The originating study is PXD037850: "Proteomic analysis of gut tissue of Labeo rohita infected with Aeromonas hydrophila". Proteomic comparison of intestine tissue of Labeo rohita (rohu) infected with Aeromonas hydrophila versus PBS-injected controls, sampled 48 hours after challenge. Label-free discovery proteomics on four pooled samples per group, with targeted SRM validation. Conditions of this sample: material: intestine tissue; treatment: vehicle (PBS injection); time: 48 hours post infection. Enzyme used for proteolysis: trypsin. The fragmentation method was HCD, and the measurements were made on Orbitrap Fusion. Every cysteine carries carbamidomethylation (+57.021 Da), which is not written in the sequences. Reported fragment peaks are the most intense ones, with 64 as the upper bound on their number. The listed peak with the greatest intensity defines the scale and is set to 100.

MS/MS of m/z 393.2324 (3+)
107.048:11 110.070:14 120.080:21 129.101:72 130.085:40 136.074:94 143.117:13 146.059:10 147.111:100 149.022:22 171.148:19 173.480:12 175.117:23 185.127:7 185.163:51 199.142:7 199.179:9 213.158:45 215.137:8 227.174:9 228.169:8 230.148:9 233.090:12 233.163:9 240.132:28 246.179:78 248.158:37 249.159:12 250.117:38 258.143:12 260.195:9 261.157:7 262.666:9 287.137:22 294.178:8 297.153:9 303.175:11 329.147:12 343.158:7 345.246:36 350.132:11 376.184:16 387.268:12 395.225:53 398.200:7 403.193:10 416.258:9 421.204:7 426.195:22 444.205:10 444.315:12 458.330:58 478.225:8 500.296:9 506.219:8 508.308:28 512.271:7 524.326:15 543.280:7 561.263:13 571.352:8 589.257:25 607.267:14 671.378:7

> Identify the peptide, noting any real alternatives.
EKGEYILVVK
Estimated confidence: very strong

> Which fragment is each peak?
y1 at 147.111, immonium Y at 136.074, y2 at 246.179, y1-H2O at 129.101, y4 at 458.330, int. LV-CO at 185.163, int. LV at 213.158, y1-NH3 at 130.085, y3 at 345.246, b2-H2O at 240.132, b5-H2O at 589.257, b4-H2O at 426.195, int. VV-CO at 171.148, b5 at 607.267, b2 at 258.143, int. GEY at 350.132, b4 at 444.205, int. IL at 227.174, int. IL-CO at 199.179, b3-H2O at 297.153, a2 at 230.148, y2-H2O at 228.169, int. KGEY at 478.225, int. VV at 199.142

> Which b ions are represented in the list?
b2, b4 and b5.

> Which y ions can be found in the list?
y1, y2, y3 and y4.